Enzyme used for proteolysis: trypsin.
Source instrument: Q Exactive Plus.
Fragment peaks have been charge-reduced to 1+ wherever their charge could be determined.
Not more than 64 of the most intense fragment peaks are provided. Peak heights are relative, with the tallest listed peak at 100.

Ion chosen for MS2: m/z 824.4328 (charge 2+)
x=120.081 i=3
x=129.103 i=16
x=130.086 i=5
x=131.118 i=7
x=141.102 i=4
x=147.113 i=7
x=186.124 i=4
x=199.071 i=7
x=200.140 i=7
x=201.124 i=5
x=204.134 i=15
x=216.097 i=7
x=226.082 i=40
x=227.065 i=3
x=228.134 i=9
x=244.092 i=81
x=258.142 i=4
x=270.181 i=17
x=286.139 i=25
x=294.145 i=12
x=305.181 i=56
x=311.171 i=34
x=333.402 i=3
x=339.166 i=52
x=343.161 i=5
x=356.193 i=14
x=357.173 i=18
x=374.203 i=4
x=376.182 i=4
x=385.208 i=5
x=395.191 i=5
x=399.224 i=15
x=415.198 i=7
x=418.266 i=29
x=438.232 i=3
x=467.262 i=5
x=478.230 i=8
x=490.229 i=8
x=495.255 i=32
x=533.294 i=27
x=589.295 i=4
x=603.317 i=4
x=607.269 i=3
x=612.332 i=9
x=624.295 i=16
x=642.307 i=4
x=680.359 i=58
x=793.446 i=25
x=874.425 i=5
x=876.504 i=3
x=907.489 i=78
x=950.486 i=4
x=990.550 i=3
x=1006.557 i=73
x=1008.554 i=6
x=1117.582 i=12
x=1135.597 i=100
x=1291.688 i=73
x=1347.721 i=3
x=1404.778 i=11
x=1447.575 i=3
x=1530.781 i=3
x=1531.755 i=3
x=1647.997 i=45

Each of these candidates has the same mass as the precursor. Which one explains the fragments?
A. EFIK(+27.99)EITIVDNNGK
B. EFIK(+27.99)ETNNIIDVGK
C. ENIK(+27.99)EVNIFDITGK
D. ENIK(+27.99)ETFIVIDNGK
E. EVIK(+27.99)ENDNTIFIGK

C fits best.

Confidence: 90%
Peak labels:
1135.60  y10
244.09  b2
907.49  y8
1291.69  y11
1006.56  y9
680.36  y6
305.18  y3
339.17  b3-H2O
226.08  b2-H2O
495.26  b4-H2O
418.27  y4
533.29  y5
286.14  int K(+27.99)E
793.45  y7
357.17  b3
270.18  int IK(+27.99)
624.30  b5-H2O
129.10  y1-H2O
204.13  y2
399.22  int IK(+27.99)E
1117.58  y10-H2O
1404.78  y12
228.13  int NI
490.23  int NIFD
200.14  int NI-CO
216.10  a2
147.11  y1
343.16  int EVN
385.21  int K(+27.99)EV
130.09  y1-NH3
642.31  b5
186.12  y2-H2O
950.49  b8-H2O
258.14  int K(+27.99)E-CO
227.07  b2-NH3
120.08  imm. F